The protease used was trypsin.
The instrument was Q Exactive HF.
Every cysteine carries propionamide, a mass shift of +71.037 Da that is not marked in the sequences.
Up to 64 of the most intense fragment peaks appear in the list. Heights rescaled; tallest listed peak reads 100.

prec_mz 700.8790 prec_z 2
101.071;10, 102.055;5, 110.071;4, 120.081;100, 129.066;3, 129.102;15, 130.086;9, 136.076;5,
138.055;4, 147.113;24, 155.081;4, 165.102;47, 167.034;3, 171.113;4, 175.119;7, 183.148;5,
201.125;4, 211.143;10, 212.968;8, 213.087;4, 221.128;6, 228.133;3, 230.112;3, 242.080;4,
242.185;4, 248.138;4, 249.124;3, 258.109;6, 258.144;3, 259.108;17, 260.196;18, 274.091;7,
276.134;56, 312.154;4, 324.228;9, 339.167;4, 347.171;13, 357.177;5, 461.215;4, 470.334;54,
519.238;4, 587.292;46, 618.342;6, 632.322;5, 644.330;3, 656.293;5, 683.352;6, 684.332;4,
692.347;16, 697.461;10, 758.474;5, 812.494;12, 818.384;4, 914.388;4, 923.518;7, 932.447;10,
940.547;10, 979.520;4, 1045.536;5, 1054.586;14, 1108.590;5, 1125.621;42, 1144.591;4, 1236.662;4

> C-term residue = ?
Lysine, symbol K.

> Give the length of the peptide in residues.
It has 12 residues.

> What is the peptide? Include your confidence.
FQANQDNLPILK
Match confidence: 99%

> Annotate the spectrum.
- 147.11: y1+
- 260.20: y2+
- 470.33: y4+
- 697.46: y6+
- 812.49: y7+
- 940.55: y8+
- 1054.59: y9+
- 1125.62: y10+
- 276.13: b2+
- 347.17: b3+
- 461.22: b4+
- 129.10: y1-H2O+
- 130.09: y1-NH3+
- 242.19: y2-H2O+
- 923.52: y8-NH3+
- 1108.59: y10-NH3+
- 1236.66: y11-NH3+
- 618.34: y11-H2O++
- 259.11: b2-NH3+
- 248.14: a2+
- 183.15: int LP-CO
- 211.14: int LP
- 228.13: int NL
- 324.23: int LPI
- 101.07: Q immonium
- 120.08: F immonium

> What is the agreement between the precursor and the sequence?
Since the calculated m/z is 700.8803, the error works out to -1.8 ppm.

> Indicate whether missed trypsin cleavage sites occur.
No missed cleavages.

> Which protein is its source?
Sodium/potassium-transporting ATPase subunit alpha-1 (ATP1A1, Q08DA1), residues 431 to 442.